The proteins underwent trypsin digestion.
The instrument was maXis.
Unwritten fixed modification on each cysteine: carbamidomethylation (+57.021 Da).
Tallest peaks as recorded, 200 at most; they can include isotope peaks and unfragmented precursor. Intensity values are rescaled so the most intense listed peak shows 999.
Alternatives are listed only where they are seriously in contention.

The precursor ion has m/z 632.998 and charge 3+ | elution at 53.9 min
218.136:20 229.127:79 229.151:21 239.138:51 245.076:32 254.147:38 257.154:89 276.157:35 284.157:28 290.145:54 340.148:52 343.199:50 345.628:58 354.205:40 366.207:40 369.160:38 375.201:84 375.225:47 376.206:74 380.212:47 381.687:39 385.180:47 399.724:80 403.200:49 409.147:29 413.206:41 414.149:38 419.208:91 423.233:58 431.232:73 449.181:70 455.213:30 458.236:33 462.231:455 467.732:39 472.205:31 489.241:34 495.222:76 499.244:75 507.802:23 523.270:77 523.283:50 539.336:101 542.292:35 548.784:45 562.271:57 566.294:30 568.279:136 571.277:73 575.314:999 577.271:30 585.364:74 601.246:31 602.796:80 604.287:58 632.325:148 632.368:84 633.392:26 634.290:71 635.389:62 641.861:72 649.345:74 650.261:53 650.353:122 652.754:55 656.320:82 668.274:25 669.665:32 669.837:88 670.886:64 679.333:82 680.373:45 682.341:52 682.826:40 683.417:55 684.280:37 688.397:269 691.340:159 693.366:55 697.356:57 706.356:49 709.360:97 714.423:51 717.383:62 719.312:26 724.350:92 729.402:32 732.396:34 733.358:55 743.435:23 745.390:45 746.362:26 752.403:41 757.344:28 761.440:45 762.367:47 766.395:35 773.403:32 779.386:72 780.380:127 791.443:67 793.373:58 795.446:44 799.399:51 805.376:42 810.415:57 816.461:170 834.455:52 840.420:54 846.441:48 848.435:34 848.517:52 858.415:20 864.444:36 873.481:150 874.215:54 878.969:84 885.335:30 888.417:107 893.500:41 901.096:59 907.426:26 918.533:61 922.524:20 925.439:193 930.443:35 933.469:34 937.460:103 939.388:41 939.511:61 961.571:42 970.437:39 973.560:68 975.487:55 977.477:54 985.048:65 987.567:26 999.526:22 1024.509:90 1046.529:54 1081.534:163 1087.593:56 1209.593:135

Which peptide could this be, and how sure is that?
#1 FSPVHELDVGQILSEAR: secure

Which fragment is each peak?
229.127 y2-17
375.201 y3
399.724 y7-18^2
431.232 b4
462.231 y4
495.222 HELD internal
568.279 b5
575.314 y5
679.333 b6-18
688.397 y6
691.340 PVHELD internal
810.415 b7
816.461 y7
873.481 y8
907.426 b8-18
925.439 b8
1024.509 b9
1081.534 b10
1087.593 y10
1209.593 b11

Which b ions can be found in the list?
b4, b5, b7, b8, b9, b10 and b11.

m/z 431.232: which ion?
What appears at m/z 431.232 is b4, namely the first 4 residues (FSPV), charge 1+.

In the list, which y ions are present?
y3, y4, y5, y6, y7, y8 and y10.